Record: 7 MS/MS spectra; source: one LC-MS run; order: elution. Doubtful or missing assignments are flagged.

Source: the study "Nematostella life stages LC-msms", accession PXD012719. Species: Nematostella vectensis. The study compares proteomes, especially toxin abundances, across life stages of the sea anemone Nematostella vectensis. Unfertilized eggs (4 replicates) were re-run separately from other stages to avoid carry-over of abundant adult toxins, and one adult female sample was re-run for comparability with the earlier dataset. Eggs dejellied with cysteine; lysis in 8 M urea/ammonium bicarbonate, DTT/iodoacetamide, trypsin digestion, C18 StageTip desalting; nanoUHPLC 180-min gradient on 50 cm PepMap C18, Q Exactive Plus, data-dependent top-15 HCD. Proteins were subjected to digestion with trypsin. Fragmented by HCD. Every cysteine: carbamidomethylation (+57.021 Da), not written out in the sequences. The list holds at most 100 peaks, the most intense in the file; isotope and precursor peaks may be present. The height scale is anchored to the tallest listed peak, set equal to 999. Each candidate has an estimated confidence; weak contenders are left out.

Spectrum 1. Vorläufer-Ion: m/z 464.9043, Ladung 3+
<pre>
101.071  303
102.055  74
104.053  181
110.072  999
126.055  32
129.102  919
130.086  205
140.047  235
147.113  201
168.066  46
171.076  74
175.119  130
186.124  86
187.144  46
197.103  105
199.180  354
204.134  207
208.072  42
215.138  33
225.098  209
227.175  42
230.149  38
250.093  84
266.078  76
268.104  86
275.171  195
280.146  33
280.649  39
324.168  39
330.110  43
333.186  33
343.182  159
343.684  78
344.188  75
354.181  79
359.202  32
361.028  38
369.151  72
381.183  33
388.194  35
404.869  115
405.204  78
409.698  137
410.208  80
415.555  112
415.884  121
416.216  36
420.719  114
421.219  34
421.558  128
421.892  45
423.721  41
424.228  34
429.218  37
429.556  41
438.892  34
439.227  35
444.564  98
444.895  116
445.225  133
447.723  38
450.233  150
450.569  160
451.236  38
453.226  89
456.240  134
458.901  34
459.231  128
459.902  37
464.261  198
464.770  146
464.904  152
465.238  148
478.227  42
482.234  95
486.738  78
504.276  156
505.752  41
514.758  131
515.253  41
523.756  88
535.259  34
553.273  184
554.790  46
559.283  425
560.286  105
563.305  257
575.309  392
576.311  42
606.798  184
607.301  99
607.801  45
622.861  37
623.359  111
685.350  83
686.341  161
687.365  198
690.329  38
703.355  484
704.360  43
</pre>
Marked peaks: 147.11 [y1] | 204.13 [y2] | 275.17 [y3] | 504.28 [y5] | 575.31 [y6] | 420.72 [y8++] | 456.24 [y9++] | 563.31 [y11++] | 421.56 [y12+++] | 268.10 [b2] | 369.15 [b3] | 482.23 [b4] | 553.27 [b5] | 690.33 [b6] | 409.70 [b7++] | 129.10 [y1-H2O] | 130.09 [y1-NH3] | 186.12 [y2-H2O] | 686.34 [y7-NH3] | 343.18 [y7-H2O++] | 447.72 [y9-NH3++] | 554.79 [y11-NH3++] | 250.09 [b2-H2O] | 535.26 [b5-H2O] | 486.74 [b9-H2O++] | 458.90 [p-H2O+++] | 459.23 [p-NH3+++] | 464.90 [p+++] | 101.07 [Q immonium] | 110.07 [H immonium] | 343.68 [y7-H2O++ M+1] | 421.22 [y8++ M+1] | 421.89 [y12+++ M+1] | 465.24 [p+++ M+1] | 576.31 [y6 M+1]
Peptide candidates:
1) (carb)-SHTLAHQATQAGK	fairly confident, 85%
Modified residues: carbamylation on the N-terminus | Intensity explained: 50%

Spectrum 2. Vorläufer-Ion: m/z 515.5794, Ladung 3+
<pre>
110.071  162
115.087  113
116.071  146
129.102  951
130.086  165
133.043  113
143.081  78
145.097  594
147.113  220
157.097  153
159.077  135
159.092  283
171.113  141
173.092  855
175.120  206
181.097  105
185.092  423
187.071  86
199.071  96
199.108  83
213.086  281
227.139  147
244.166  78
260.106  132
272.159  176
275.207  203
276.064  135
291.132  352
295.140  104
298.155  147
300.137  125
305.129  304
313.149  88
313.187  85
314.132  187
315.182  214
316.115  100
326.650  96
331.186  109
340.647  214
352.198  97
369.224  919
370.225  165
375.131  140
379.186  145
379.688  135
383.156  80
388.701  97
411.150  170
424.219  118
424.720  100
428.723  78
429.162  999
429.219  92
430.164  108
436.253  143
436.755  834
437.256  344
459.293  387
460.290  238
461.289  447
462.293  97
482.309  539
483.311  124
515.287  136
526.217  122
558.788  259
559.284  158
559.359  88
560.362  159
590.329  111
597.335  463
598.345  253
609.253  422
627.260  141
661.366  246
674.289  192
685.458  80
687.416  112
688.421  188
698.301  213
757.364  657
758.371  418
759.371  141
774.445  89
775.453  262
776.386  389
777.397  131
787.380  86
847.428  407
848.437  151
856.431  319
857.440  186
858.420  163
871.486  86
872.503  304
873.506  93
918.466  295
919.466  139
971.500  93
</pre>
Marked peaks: 147.11 [y1] | 275.21 [y2] | 461.29 [y3] | 590.33 [y4] | 661.37 [y5] | 331.19 [y5++] | 776.39 [y6] | 388.70 [y6++] | 847.43 [y7] | 424.22 [y7++] | 918.47 [y8] | 558.79 [y10++] | 213.09 [b2] | 314.13 [b3] | 429.16 [b4] | 526.22 [b5] | 627.26 [b6] | 698.30 [b7] | 129.10 [y1-H2O] | 130.09 [y1-NH3] | 411.15 [b4-H2O] | 609.25 [b6-H2O] | 185.09 [a2] | 316.12 [internal DAE] | 159.09 [W immonium] | 424.72 [y7++ M+1] | 430.16 [b4 M+1] | 462.29 [y3 M+1] | 848.44 [y7 M+1] | 919.47 [y8 M+1]
Peptide candidates:
1) PDTDPTAADAEWKK	confident, 99%
Modified residues: none | Intensity explained: 35%

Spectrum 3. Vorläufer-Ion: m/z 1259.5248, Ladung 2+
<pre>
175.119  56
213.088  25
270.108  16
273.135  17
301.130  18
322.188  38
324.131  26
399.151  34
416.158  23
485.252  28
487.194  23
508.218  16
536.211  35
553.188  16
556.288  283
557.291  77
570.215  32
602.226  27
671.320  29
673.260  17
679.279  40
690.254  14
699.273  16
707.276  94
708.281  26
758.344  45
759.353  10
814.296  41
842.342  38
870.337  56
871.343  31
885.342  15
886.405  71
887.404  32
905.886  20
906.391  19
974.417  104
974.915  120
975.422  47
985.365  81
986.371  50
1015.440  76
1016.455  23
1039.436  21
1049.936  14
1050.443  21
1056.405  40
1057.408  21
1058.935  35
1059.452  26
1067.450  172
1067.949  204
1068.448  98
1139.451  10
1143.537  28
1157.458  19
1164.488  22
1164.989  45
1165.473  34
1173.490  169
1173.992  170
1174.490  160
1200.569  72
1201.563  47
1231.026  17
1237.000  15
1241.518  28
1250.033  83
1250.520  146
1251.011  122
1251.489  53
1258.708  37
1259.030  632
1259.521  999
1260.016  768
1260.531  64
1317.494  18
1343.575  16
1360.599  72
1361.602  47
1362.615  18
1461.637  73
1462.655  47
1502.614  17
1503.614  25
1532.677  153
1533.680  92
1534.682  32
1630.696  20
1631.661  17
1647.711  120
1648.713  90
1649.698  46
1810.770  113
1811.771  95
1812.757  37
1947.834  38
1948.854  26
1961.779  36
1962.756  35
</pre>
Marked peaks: 175.12 [y1] | 322.19 [y2] | 485.25 [y3] | 556.29 [y4] | 671.32 [y5] | 758.34 [y6] | 886.41 [y7] | 1015.44 [y8] | 1143.54 [y9] | 1200.57 [y10] | 1360.60 [y11] | 1461.64 [y12] | 1532.68 [y13] | 1647.71 [y14] | 1810.77 [y15] | 905.89 [y15++] | 1947.83 [y16] | 974.42 [y16++] | 1067.45 [y18++] | 1173.49 [y20++] | 570.22 [b6] | 707.28 [b7] | 870.34 [b8] | 985.37 [b9] | 1056.41 [b10] | 1157.46 [b11] | 1317.49 [b12] | 1502.61 [b14] | 1631.66 [b15] | 1961.78 [b18] | 1343.58 [y11-NH3] | 1630.70 [y14-NH3] | 1058.94 [y18-NH3++] | 1164.49 [y20-H2O++] | 1164.99 [y20-NH3++] | 553.19 [b6-NH3] | 690.25 [b7-NH3] | 1139.45 [b11-H2O] | 679.28 [a7] | 842.34 [a8] | 1250.03 [p-H2O++] | 1250.52 [p-NH3++] | 1259.03 [p++] | 213.09 [internal PD] | 270.11 [internal PDG] | 273.14 [internal HY-CO] | 301.13 [internal HY] | 324.13 [internal GEH] | 399.15 [internal PDGE] | 416.16 [internal HYD] | 487.19 [internal GEHY] | 536.21 [internal PDGEH] | 699.27 [internal PDGEHY] | 557.29 [y4 M+1] | 708.28 [b7 M+1] | 759.35 [y6 M+1] | 871.34 [b8 M+1] | 887.40 [y7 M+1] | 906.39 [y15++ M+1] | 974.92 [y16++ M+1] | 975.42 [y16++ M+2] | 986.37 [b9 M+1] | 1057.41 [b10 M+1] | 1067.95 [y18++ M+1] | 1068.45 [y18++ M+2] | 1173.99 [y20++ M+1] | 1174.49 [y20++ M+2] | 1201.56 [y10 M+1] | 1259.52 [p++ M+1] | 1260.02 [p++ M+2] | 1361.60 [y11 M+1] | 1362.62 [y11 M+2] | 1503.61 [b14 M+1] | 1533.68 [y13 M+1] | 1534.68 [y13 M+2] | 1648.71 [y14 M+1] | 1811.77 [y15 M+1] | 1948.85 [y16 M+1]
Peptide candidates:
1) GNPDGEHYDATCGKEQSN(deam)AYFR isolated at M+1	fairly confident, 90%
Modified residues: deamidation on N18 | Intensity explained: 90%

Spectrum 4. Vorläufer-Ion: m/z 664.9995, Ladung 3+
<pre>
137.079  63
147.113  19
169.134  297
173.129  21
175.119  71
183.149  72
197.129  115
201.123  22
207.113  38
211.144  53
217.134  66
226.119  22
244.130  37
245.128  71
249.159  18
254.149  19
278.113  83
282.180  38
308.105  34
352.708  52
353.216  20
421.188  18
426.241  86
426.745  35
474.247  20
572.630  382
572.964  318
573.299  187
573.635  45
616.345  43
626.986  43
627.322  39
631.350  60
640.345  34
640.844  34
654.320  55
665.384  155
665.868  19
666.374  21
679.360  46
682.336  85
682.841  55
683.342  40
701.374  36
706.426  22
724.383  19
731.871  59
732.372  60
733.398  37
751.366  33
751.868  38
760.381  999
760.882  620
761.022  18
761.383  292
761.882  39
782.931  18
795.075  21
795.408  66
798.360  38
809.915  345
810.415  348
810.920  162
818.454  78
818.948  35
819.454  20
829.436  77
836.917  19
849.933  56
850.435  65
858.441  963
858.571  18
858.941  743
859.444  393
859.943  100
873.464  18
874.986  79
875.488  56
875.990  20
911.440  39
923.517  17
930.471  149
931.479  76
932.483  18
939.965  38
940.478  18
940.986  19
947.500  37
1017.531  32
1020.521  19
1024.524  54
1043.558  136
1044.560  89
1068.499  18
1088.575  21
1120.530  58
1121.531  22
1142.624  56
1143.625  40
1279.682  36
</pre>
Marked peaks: 175.12 [y1] | 1120.53 [y9] | 682.34 [y11++] | 731.87 [y12++] | 760.38 [y13++] | 809.92 [y14++] | 858.44 [y15++] | 572.63 [y15+++] | 939.97 [y16++] | 626.99 [y16+++] | 278.11 [b2] | 873.46 [b8] | 751.37 [y13-H2O++] | 751.87 [y13-NH3++] | 849.93 [y15-NH3++] | 169.13 [internal PV-CO] | 197.13 [internal PV] | 217.13 [internal PF-CO] | 226.12 [internal GVS-H2O] | 244.13 [internal GVS] | 245.13 [internal PF] | 254.15 [internal PVG] | 353.22 [internal PVGV] | 572.96 [y15+++ M+1] | 573.30 [y15+++ M+2] | 573.64 [y15+++ M+3] | 627.32 [y16+++ M+1] | 682.84 [y11++ M+1] | 683.34 [y11++ M+2] | 732.37 [y12++ M+1] | 760.88 [y13++ M+1] | 761.38 [y13++ M+2] | 761.88 [y13++ M+3] | 810.42 [y14++ M+1] | 810.92 [y14++ M+2] | 850.44 [y15-NH3++ M+1] | 858.94 [y15++ M+1] | 859.44 [y15++ M+2] | 859.94 [y15++ M+3] | 1121.53 [y9 M+1]
Peptide candidates:
1) (carb)-AYPVGVSRPFTYGHWGR	leaning, 80%

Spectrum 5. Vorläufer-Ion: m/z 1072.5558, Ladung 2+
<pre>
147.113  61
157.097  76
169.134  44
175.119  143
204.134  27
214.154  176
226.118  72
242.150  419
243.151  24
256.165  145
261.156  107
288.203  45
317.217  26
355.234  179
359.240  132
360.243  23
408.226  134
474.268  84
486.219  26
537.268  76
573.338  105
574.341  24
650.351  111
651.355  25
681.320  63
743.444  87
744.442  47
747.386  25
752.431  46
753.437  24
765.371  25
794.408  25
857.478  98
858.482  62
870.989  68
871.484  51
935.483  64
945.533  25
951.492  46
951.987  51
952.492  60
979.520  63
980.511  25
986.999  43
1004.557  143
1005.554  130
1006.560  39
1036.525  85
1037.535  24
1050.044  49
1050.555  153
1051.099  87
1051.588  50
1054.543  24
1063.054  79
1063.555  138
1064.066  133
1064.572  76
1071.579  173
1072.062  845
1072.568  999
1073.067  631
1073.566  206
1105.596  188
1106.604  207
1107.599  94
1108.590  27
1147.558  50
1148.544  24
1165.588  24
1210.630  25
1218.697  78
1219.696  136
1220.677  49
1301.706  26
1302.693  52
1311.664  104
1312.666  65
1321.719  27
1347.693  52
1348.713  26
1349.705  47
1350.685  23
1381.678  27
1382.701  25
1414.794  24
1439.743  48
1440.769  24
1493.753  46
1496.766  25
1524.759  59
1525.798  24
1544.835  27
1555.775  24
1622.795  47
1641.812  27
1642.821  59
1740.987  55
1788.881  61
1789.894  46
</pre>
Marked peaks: -
Peptide candidates: no peptide assigned

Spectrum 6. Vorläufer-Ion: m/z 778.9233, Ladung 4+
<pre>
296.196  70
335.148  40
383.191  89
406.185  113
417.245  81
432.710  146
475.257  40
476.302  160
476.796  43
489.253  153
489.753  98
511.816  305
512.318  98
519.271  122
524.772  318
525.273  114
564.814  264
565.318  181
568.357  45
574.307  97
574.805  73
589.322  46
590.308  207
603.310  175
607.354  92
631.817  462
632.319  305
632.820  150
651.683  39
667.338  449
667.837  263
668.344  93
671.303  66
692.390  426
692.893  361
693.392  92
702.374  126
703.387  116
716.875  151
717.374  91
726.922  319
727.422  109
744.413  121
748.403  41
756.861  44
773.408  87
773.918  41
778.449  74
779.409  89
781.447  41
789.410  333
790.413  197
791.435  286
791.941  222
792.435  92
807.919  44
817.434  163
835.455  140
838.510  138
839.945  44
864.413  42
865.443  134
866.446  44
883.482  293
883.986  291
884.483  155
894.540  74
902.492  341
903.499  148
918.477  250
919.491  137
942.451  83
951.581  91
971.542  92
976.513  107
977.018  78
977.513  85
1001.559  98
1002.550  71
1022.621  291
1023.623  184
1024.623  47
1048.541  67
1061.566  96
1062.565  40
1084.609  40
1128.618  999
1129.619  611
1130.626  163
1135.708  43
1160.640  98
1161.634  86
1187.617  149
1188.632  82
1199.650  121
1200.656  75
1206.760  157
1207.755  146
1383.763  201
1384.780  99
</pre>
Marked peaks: 607.35 [y5] | 744.41 [y6] | 971.54 [y8] | 1084.61 [y9] | 1383.76 [y12] | 692.39 [y12++] | 791.44 [y14++] | 883.48 [y16++] | 589.32 [y16+++] | 976.51 [y17++] | 865.44 [b8] | 1061.57 [b10] | 1160.64 [b11] | 296.20 [internal PVV] | 383.19 [internal PSPT] | 692.89 [y12++ M+1] | 693.39 [y12++ M+2] | 791.94 [y14++ M+1] | 866.45 [b8 M+1] | 883.99 [y16++ M+1] | 884.48 [y16++ M+2] | 977.02 [y17++ M+1] | 977.51 [y17++ M+2] | 1062.57 [b10 M+1] | 1161.63 [b11 M+1]
Peptide candidates:
1) LAVSPSYFPVVWPSPTPTTLNIHYGVLR isolated at M+1	confident, 99%
Modified residues: none | Intensity explained: 24%

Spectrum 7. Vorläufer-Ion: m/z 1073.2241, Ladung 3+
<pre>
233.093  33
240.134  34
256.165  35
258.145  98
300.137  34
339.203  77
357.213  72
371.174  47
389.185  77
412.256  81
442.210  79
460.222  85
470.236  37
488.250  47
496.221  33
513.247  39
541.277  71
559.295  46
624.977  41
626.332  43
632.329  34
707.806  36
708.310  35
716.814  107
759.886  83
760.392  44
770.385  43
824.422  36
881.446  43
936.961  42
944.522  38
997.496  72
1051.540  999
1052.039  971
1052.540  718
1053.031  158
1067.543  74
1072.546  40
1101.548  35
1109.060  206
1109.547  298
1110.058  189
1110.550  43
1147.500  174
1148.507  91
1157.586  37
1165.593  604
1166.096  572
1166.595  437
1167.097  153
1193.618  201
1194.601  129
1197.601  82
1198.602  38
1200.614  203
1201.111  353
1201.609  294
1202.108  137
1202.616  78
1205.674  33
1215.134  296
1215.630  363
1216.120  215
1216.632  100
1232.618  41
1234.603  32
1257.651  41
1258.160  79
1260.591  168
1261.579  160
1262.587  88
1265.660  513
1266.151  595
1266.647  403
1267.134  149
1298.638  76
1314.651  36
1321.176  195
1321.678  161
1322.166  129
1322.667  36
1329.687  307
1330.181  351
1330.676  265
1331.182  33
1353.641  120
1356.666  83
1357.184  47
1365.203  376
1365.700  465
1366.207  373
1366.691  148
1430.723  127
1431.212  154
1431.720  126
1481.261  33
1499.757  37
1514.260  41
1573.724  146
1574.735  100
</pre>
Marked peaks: 759.89 [y13++] | 824.42 [y14++] | 1051.54 [y18++] | 1109.06 [y19++] | 1165.59 [y20++] | 1215.13 [y21++] | 1265.66 [y22++] | 1329.69 [y23++] | 1365.20 [y24++] | 1430.72 [y25++] | 1481.26 [y26++] | 256.17 [b3] | 357.21 [b4] | 488.25 [b5] | 559.30 [b6] | 1321.18 [y23-NH3++] | 1356.67 [y24-NH3++] | 339.20 [b4-H2O] | 470.24 [b5-H2O] | 541.28 [b6-H2O] | 770.39 [b8-H2O] | 1194.60 [b12-H2O] | 240.13 [internal GVT-H2O] | 258.15 [internal GVT] | 389.19 [internal GVTM] | 760.39 [y13++ M+1] | 1052.04 [y18++ M+1] | 1052.54 [y18++ M+2] | 1166.10 [y20++ M+1] | 1166.60 [y20++ M+2] | 1167.10 [y20++ M+3] | 1215.63 [y21++ M+1] | 1266.15 [y22++ M+1] | 1266.65 [y22++ M+2] | 1321.68 [y23-NH3++ M+1] | 1330.18 [y23++ M+1] | 1330.68 [y23++ M+2] | 1331.18 [y23++ M+3] | 1365.70 [y24++ M+1] | 1366.21 [y24++ M+2]
Peptide candidates:
1) VGVTMAQTVIDPLMLEACVRDELNLTATR isolated at M+1	fairly confident, 90%
Modified residues: only the fixed ones | Intensity explained: 65%